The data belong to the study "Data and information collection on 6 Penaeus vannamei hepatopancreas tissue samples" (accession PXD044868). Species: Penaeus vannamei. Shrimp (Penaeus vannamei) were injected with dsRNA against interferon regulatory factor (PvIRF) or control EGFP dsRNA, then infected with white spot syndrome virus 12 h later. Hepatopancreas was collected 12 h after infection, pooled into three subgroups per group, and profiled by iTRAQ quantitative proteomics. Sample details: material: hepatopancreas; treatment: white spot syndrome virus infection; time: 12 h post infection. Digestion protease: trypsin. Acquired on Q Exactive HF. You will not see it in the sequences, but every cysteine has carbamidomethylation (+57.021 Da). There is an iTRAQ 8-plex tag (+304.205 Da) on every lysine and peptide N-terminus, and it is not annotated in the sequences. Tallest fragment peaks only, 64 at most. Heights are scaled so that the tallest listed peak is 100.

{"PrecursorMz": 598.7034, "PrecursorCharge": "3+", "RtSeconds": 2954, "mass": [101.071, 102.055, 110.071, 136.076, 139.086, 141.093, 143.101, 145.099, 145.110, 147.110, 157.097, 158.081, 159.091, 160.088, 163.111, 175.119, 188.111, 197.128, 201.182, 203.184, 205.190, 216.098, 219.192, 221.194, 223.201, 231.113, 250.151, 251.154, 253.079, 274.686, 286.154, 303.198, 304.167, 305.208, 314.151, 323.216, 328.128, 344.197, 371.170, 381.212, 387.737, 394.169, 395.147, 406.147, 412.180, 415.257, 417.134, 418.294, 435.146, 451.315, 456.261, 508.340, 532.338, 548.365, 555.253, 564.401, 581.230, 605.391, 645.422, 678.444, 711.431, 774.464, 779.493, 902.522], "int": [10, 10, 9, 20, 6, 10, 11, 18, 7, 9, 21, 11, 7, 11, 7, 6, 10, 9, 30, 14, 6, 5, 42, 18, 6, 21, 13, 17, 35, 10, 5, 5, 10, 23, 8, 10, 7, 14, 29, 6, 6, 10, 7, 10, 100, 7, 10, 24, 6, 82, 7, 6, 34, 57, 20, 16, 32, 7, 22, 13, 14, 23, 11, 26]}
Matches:
#1 LNLEQLTNLK (99%)
Modifications: only the fixed ones
Elemental formula: C66[13C]14H140N20[15N]2O23
Theoretical neutral mass: 1793.0872 Da
Intensity explained: 25%
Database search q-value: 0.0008
Peak assignments:
  101.071 immonium Q
  102.055 immonium E
  418.294 b1
  451.315 y1
  532.338 b2
  564.401 y2
  645.422 b3
  678.444 y3
  774.464 b4
  779.493 y4
  902.522 b5